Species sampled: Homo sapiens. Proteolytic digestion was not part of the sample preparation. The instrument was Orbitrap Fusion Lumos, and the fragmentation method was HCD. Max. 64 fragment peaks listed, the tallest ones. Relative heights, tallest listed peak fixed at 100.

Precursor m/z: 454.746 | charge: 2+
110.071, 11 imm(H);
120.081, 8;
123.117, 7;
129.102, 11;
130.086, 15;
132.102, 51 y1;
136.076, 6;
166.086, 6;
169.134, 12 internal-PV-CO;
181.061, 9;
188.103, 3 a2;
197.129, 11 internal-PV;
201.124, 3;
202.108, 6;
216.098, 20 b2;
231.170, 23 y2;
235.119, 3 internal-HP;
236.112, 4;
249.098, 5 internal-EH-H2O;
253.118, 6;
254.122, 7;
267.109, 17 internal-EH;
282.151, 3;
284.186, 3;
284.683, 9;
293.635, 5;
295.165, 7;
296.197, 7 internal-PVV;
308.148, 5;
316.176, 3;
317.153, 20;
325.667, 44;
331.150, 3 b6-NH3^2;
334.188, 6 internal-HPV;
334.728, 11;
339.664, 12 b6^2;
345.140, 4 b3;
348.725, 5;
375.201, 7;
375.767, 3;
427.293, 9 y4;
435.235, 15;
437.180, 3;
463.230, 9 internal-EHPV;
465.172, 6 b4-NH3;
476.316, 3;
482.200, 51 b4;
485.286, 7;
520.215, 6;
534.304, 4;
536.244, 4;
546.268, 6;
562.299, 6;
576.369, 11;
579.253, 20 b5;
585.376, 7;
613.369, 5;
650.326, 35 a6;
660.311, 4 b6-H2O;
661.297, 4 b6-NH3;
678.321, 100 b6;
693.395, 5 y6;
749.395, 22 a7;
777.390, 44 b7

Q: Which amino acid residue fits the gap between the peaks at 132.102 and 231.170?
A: The match is valine (V): gap 99.068, residue mass 99.068.

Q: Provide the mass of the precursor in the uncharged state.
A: 907.477 Da, obtained as 2 × (m/z − 1.00728).

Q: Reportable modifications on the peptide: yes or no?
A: No.

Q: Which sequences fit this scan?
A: SQEHPVVL [99%]